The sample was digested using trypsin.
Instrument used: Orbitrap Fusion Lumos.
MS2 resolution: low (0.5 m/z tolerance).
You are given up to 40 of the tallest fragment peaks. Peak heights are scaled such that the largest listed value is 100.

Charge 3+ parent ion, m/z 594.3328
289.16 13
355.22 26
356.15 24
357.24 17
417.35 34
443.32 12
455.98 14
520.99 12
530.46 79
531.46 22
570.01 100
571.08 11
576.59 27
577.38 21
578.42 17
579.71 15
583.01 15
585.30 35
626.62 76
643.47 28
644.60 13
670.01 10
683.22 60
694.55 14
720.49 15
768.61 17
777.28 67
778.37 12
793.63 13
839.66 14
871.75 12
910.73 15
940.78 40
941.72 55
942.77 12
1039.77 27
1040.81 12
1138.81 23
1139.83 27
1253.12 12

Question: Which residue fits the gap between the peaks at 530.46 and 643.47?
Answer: The spacing comes out at 113.01. That corresponds to leucine or isoleucine (L/I), residue mass 113.08.

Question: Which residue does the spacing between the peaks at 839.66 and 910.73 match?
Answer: Spacing 71.07 -> alanine (A), residue mass 71.04.

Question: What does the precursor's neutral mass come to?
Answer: 1779.977 Da, the result of (m/z minus 1.00728) times 3.

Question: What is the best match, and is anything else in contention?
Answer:
- VEITPADIAEVLIQNR - confident

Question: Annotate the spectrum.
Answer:
289.16: y2
417.35: y3
443.32: b4
455.98: b9^2
530.46: y4
531.46: y4 isotope
570.01: b11^2
626.62: b12^2
643.47: y5
644.60: y5 isotope
670.01: y12^2
683.22: b13^2
720.49: y13^2
777.28: y14^2
839.66: b8
871.75: y7
910.73: b9
1039.77: b10
1040.81: b10 isotope
1138.81: b11

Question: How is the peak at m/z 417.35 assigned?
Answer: The annotation at m/z 417.35 is y3, which stands for the last 3 residues (QNR), charge 1+.

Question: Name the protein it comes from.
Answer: Uncharacterized protein (SELMODRAFT_419965, D8SA50), residues 335 to 350.

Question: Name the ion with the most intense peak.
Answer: The identity of the m/z 570.01 peak is b11^2: the first 11 residues (VEITPADIAEV), charge 2+.